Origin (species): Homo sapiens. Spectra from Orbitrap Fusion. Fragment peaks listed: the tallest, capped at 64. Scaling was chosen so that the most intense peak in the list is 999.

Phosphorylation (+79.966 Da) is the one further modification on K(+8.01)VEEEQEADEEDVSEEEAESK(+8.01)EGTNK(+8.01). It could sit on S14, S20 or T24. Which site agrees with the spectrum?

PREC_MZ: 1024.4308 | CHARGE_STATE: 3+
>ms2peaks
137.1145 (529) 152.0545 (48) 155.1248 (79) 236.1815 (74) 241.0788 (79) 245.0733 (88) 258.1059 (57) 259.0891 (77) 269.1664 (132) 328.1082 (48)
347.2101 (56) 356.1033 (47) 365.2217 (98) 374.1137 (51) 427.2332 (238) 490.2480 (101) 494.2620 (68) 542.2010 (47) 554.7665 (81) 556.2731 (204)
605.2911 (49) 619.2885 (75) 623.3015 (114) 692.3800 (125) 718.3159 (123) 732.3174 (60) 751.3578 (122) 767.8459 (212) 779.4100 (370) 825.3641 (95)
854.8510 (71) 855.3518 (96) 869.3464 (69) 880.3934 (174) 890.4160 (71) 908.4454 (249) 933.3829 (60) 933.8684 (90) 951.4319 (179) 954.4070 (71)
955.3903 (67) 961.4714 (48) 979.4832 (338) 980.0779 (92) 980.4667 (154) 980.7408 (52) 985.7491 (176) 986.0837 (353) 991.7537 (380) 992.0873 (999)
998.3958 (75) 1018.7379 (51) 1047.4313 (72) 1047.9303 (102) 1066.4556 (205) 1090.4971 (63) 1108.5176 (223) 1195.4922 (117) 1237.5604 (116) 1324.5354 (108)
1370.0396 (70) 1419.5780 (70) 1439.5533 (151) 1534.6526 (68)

The site is S14, and the peptide is written K(+8.01)VEEEQEADEEDVS(+79.97)EEEAESK(+8.01)EGTNK(+8.01). Placement on S14 fits y7 at 779.4100, y8 at 908.4454 and y9 at 979.4832; placement on S20 does not. The signal assigned to y7 at 779.4100, y8 at 908.4454 and y9 at 979.4832 is compatible with S14 and not with T24.

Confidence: secure
Ions assigned: 992.0873 = prec-98^3 M+1; 137.1145 = y1-18; 991.7537 = prec-98^3; 779.4100 = y7; 979.4832 = y9; 908.4454 = y8; 427.2332 = y4; 1108.5176 = y10; 767.8459 = y14-98^2; 1066.4556 = b9; 556.2731 = y5; 951.4319 = b8; 880.3934 = b7; 1439.5533 = b12; 269.1664 = y2; 692.3800 = y6; 718.3159 = y13-98^2; 751.3578 = b6; 1195.4922 = b10; 1237.5604 = y11; 623.3015 = b5; 1324.5354 = b11; 1047.9303 = y19-98^2 M+1; 490.2480 = y9^2; 365.2217 = b3; 825.3641 = y15-98^2; 245.0733 = internal-DE; 554.7665 = y10^2; 155.1248 = y1; 241.0788 = internal-EE-18; 259.0891 = internal-EE; 619.2885 = y11^2; 236.1815 = b2; 1047.4313 = y19-98^2; 954.4070 = y17-98^2; 494.2620 = b4; 1090.4971 = y10-18; 933.3829 = b16-98^2; 258.1059 = internal-EQ; 347.2101 = b3-18; 374.1137 = internal-DEE; 1018.7379 = prec-17^3; 605.2911 = b5-18; 961.4714 = y9-18; 356.1033 = internal-DEE-18